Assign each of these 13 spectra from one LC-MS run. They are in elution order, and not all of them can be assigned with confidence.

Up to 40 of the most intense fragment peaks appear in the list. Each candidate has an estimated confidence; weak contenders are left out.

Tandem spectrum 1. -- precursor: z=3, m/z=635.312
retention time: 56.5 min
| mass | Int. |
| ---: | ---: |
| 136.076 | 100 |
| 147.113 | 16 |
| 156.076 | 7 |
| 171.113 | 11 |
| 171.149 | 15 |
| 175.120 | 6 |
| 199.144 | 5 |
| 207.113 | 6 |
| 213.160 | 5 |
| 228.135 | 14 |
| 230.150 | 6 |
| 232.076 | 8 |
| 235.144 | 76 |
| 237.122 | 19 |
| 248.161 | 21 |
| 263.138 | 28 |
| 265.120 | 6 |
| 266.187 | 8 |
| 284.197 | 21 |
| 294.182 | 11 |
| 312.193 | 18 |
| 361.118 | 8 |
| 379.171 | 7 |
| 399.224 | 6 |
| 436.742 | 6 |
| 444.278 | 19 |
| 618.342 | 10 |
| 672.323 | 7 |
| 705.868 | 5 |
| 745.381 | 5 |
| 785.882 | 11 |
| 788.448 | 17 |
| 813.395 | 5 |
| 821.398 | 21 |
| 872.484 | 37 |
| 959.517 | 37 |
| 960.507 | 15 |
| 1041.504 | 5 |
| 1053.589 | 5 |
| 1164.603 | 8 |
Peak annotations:
136.076 → Imm-Y
147.113 → y1
171.113 → internal GL
230.150 → y2-H2O
232.076 → internal AC[+57.0215]
235.144 → a2
248.161 → y2
263.138 → b2
361.118 → internal AC[+57.0215]E
444.278 → y4
618.342 → y6
705.868 → y13 2+
785.882 → y14 2+
788.448 → y8
821.398 → y15 2+
1053.589 → y10
1164.603 → y11-H2O
Peptide matches: {"VYAC[+57.0215]EVT[+27.9949]HQGLSSPVTK": "high"}

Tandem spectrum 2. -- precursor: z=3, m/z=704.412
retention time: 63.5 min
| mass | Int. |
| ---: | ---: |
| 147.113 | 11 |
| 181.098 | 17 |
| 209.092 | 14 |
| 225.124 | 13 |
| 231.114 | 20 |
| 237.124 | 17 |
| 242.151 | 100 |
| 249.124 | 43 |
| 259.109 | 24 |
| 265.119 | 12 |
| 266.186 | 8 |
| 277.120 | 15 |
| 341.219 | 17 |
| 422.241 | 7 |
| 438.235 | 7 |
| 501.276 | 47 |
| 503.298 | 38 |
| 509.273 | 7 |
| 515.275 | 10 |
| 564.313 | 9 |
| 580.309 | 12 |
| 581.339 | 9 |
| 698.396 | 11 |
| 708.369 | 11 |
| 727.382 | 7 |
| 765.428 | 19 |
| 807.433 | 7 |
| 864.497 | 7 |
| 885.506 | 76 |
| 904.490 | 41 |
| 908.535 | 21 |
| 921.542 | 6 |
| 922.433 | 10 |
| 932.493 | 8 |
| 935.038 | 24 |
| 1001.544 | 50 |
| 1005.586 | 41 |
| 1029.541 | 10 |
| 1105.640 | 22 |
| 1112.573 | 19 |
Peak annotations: no assignments
Peptide matches: no reliable match

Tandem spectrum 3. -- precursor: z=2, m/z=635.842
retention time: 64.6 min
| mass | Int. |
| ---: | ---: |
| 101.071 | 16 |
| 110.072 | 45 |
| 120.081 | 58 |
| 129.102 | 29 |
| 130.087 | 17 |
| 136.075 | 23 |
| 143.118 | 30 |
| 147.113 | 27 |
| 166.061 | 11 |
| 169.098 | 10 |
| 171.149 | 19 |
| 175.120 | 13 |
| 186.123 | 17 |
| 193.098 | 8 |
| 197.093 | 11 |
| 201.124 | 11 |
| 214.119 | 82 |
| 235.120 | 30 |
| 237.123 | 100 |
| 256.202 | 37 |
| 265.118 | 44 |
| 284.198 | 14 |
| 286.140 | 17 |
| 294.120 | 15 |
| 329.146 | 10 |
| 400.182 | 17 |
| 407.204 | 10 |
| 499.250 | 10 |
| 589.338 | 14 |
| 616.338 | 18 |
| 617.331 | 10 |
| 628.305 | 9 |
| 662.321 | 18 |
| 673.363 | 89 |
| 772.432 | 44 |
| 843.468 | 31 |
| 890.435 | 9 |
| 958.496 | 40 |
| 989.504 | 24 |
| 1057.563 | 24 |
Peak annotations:
175.120 → y1
186.123 → a2
197.093 → b2-NH3
214.119 → b2
286.140 → internal VDA
329.146 → internal NVD
400.182 → internal NVDA
499.250 → b5
616.338 → y6
673.363 → y7
772.432 → y8
843.468 → y9
958.496 → y10
1057.563 → y11
Peptide matches: {"VNVDAVGGE[+14.0157]ALGR": "high"}
From protein: Hemoglobin subunit delta (HBD, P02042)

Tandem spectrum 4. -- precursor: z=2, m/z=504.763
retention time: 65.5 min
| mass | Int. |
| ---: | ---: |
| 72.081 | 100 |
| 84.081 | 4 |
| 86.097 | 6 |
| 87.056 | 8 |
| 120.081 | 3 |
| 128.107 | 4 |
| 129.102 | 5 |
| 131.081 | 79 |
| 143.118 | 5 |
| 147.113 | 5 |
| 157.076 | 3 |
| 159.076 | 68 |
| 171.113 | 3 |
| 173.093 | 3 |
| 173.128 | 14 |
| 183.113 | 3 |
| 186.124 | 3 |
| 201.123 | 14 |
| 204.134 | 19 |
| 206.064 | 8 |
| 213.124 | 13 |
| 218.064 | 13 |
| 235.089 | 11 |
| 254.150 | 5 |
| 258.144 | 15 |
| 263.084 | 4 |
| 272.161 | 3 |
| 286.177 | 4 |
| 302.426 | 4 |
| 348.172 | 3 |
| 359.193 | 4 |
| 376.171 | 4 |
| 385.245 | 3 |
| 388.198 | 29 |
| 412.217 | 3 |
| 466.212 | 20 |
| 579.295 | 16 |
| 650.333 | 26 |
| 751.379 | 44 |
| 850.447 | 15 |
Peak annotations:
84.081 → Imm-K-NH3
129.102 → y1-H2O
147.113 → y1
258.144 → b2
359.193 → b3
412.217 → b4-H2O
579.295 → y5
650.333 → y6
751.379 → y7
Peptide matches: {"KETATTTEK": "very high"}
From protein: Proteoglycan 4 (PRG4, Q92954)

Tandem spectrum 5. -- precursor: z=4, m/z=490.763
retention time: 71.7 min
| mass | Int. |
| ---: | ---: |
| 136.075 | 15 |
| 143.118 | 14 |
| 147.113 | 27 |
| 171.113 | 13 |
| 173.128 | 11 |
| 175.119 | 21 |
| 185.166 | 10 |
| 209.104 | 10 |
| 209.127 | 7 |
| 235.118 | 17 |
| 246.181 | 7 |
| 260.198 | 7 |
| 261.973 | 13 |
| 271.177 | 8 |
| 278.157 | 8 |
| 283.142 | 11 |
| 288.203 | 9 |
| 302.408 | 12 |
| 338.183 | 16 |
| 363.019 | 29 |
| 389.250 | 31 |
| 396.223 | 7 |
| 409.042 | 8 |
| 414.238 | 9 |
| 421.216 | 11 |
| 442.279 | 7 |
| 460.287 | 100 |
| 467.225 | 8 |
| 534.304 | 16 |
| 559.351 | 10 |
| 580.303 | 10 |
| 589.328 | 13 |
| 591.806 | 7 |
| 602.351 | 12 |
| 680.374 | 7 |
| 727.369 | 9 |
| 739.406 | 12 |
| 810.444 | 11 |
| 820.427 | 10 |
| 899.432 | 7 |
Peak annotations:
143.118 → internal VA-CO
171.113 → internal VA
173.128 → a2
175.119 → y1
271.177 → y2-NH3
288.203 → y2
338.183 → b3
389.250 → y3
414.238 → internal GDKL
442.279 → y4-H2O
460.287 → y4
467.225 → b4
559.351 → y5
580.303 → b5
727.369 → b6
820.427 → y7
899.432 → b8
Peptide matches: {"SLHT[+27.9949]LFGDKLC[+57.0215]TVATLR": "low", "[+27.9949]-SLHTLFGDKLC[+57.0215]TVATLR": "very low", "S[+27.9949]LHTLFGDKLC[+57.0215]TVATLR": "very low"}
Localization is not certain.
From protein: Albumin (ALB, P02768)

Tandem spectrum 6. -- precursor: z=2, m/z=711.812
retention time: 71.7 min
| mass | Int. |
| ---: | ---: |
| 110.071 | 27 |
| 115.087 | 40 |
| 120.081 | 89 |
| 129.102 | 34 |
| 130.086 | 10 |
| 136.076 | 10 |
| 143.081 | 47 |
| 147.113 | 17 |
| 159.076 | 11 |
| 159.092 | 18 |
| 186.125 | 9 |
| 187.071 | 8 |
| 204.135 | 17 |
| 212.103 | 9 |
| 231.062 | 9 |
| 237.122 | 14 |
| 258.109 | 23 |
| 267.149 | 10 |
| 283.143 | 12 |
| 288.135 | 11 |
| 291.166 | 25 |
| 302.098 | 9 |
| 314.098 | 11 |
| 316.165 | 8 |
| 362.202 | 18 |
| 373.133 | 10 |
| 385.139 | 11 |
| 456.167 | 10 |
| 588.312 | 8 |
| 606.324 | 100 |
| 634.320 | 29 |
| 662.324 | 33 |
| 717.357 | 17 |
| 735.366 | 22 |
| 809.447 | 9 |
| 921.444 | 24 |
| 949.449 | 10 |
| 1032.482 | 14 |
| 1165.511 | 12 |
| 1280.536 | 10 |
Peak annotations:
115.087 → a2
120.081 → Imm-F
129.102 → y1-H2O
130.086 → y1-NH3
143.081 → b2
147.113 → y1
159.076 → internal AS
159.092 → Imm-W
186.125 → y2-H2O
187.071 → internal AD
204.135 → y2
231.062 → internal DD
258.109 → b3
291.166 → y3
302.098 → internal ADD
316.165 → internal PFA
362.202 → y4
373.133 → b4
588.312 → y6-H2O
606.324 → y6
717.357 → y7-H2O
735.366 → y7
921.444 → y8
1032.482 → y9-H2O
1165.511 → y10
1280.536 → y11
Peptide matches: {"AADDT[+27.9949]WEPFASGK": "high"}
From protein: Transthyretin (TTR, P02766)

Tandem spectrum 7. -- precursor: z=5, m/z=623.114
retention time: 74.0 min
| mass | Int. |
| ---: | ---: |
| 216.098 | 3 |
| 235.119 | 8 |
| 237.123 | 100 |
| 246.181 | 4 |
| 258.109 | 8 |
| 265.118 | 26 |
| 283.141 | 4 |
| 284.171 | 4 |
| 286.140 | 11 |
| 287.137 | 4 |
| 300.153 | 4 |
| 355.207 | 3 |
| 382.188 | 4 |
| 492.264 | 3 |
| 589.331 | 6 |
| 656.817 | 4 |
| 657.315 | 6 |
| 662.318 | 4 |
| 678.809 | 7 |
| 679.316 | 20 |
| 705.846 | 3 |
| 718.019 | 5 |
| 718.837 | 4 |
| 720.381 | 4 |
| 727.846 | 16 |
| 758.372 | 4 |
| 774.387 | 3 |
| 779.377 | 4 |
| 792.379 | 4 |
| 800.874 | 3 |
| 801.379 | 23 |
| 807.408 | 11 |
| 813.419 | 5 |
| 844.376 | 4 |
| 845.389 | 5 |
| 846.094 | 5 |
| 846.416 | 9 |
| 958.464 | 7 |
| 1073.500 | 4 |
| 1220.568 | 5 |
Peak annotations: no assignments
Peptide matches: none found

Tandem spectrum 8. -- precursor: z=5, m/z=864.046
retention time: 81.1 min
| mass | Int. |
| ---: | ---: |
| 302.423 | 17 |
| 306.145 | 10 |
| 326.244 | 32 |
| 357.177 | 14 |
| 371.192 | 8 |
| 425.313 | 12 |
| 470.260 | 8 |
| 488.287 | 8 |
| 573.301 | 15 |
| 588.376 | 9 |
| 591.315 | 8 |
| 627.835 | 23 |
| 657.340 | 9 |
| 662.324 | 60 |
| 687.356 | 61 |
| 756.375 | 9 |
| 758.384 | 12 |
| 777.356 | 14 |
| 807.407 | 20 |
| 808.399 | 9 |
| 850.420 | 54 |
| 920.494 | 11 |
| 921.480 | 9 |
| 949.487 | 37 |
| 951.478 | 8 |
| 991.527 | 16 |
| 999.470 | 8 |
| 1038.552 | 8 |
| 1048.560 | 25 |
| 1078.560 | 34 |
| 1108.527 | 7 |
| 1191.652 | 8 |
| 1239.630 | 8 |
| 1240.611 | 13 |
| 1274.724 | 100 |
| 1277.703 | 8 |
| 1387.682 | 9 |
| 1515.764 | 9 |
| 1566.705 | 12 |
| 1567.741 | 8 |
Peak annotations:
1038.552 → y19 2+
1274.724 → y11
Peptide matches: {"VQLSNDFDEYIMAIEQTIKSGSDEVQVGQQRTFISPIK with an M+2 precursor": "low"}

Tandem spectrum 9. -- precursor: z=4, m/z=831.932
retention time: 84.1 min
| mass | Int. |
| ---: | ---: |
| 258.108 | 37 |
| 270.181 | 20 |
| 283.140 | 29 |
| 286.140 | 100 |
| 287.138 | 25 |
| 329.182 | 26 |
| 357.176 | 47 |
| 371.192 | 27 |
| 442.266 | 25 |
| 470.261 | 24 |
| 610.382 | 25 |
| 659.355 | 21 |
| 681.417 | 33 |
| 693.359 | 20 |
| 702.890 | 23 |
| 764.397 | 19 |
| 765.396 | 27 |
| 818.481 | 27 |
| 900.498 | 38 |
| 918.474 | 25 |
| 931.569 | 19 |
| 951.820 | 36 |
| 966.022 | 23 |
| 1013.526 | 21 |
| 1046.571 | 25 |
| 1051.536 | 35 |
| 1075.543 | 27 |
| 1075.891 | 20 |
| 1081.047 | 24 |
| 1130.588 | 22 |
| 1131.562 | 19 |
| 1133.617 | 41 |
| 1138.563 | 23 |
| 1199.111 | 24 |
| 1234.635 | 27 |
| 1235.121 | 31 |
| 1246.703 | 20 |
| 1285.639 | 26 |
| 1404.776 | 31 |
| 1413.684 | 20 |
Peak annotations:
329.182 → b4
442.266 → b5
702.890 → y12 2+
1051.536 → b19 2+
1404.776 → y12
Peptide matches: {"ASVALEDVAVNFTREEWALLGPC[+57.0215]QKNLYK with an M+3 precursor": "low"}

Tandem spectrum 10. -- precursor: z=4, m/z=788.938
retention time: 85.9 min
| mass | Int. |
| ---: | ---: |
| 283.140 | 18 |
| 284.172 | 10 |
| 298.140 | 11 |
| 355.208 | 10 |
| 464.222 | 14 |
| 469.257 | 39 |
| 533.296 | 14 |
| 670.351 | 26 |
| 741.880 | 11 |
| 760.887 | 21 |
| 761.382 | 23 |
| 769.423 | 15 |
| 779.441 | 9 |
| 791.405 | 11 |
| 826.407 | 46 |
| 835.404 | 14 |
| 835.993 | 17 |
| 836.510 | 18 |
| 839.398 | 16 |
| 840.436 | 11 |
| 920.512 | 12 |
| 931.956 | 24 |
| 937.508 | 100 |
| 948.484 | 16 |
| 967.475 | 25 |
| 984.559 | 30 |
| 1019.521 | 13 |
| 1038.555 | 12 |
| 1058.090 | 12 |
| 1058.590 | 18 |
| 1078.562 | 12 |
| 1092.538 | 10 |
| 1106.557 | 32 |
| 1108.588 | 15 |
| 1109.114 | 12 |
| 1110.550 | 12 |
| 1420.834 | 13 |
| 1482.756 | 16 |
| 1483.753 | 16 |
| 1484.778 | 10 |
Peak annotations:
298.140 → internal PAE
469.257 → y9 2+
533.296 → y5
670.351 → y6
741.880 → y14 2+
769.423 → y7
779.441 → b14 2+
835.993 → b15 2+
937.508 → y9
984.559 → b18 2+
1038.555 → y10
1058.090 → b19 2+
1058.590 → b19 2+ iso1
1420.834 → b13
1482.756 → y14
1483.753 → y14 iso1
Peptide matches: {"KLLSHC[+57.0215]LLVTLAAHLPAEFTPAVHASLDK": "high"}
From protein: Hemoglobin subunit alpha (HBA1, P69905)

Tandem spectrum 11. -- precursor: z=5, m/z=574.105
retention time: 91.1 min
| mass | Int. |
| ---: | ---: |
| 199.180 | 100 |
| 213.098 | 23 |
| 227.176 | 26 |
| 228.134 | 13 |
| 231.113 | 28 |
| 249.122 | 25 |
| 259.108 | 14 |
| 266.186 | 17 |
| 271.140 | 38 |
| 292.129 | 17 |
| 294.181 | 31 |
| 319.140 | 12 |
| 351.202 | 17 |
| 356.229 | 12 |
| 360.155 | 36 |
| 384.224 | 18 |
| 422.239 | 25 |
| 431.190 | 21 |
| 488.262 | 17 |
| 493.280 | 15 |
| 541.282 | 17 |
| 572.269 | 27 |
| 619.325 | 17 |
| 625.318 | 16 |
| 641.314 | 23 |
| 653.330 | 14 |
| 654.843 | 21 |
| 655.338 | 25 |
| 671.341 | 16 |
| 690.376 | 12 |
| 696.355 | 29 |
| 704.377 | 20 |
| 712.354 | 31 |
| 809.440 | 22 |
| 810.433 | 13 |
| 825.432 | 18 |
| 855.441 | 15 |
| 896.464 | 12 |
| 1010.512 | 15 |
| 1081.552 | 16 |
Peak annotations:
228.134 → internal VQ
249.122 → a2
259.108 → b2-H2O
271.140 → internal QAA
292.129 → internal YQ
294.181 → internal PPV
319.140 → y2
356.229 → internal QKV
360.155 → b3-H2O
422.239 → internal PPVQ
541.282 → y9 2+
572.269 → b5
619.325 → y11 2+
641.314 → y4
653.330 → b6-H2O
654.843 → y12 2+
655.338 → y12 2+ iso1
671.341 → b6
704.377 → y13 2+
712.354 → y5
809.440 → y15-NH3 2+
825.432 → y6
896.464 → y7
1010.512 → y8
1081.552 → y9
Peptide matches: {"EFTPPVQAAYQKVVAGVANALAH[+57.0215]KYH": "very low", "EFTPPVQAAYQKVVAGVANALAHK[+57.0215]YH": "very low"}
Localization is not certain.

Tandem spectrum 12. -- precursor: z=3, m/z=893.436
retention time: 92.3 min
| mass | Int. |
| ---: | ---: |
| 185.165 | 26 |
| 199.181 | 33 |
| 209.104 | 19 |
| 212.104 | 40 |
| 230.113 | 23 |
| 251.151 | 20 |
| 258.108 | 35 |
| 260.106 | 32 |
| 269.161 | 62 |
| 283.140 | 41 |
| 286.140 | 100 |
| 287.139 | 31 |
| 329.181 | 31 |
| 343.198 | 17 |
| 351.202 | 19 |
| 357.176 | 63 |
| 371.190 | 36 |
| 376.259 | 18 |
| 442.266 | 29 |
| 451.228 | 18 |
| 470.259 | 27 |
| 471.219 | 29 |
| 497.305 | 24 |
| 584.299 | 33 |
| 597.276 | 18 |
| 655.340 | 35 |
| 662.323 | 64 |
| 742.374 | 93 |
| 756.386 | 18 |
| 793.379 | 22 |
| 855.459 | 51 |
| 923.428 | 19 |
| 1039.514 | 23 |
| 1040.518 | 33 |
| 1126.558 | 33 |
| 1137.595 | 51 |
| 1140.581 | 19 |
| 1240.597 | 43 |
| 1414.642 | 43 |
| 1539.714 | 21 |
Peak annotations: no assignments
Peptide matches: no peptide assigned

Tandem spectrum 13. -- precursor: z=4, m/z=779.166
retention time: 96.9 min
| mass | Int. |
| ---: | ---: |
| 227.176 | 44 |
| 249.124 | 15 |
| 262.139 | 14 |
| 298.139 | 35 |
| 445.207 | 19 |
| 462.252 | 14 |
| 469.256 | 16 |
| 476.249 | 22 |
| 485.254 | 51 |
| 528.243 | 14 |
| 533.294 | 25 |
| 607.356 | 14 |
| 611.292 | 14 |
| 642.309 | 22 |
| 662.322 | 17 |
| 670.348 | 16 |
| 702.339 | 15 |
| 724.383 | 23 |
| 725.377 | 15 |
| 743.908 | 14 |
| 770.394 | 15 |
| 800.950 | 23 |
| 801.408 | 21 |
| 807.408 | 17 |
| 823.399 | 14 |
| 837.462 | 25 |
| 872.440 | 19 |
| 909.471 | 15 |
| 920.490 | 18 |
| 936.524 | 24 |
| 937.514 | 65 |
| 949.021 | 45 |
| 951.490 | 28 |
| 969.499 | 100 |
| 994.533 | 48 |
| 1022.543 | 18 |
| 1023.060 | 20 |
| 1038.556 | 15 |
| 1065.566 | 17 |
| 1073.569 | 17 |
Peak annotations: no assignments
Peptide matches: unidentified

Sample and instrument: Origin (species): Homo sapiens. The sample: material: wound fluid; clinical group: fingertip amputation wound; treatment: silicone finger cap. Digestion was done with trypsin. The instrument was Q Exactive HF.